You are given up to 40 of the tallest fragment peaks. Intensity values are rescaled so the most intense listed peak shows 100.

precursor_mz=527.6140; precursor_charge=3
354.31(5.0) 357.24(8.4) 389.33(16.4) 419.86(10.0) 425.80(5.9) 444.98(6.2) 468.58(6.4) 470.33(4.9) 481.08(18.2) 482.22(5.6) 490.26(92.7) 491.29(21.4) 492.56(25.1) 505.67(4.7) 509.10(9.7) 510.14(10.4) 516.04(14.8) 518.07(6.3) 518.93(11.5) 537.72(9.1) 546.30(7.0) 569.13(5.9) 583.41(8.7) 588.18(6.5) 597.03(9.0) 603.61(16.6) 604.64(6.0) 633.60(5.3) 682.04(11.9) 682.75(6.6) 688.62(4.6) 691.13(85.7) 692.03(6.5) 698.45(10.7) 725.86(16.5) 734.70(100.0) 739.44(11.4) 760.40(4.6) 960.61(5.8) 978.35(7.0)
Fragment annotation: 490.26 (y4) | 603.61 (y5 +I) | 569.13 (y10++) | 633.60 (y11++ +E) | 691.13 (y12++ +D) | 734.70 (y13++ +S) | 978.35 (b9) | 546.30 (b10++ +I) | 597.03 (b11++ +T) | 682.04 (y12-H2O++) | 760.40 (b7-NH3) | 389.33 (y3 or b7++) | 491.29 (y4 M+1) | 604.64 (y5 M+1)
Possible sequences:
1) ISDEKGFNSITLTR, probability 99%
Modifications: none; Elemental formula: C68H113N19O24; Calculated mass: 1579.8206 Da; Error: -0.3 ppm; Share of listed intensity explained: 62%; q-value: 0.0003; Precursor neutral mass: 1579.820 Da; Residues whose order the peaks leave open: K5-S9, L12-R14

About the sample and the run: Sample: Oryza sativa. Conditions of this sample: material: undifferentiated cultured cells; extract: tryptic digest. Cleavage enzyme: trypsin. Source instrument: LTQ Orbitrap. Fragment tolerance: 0.5 m/z.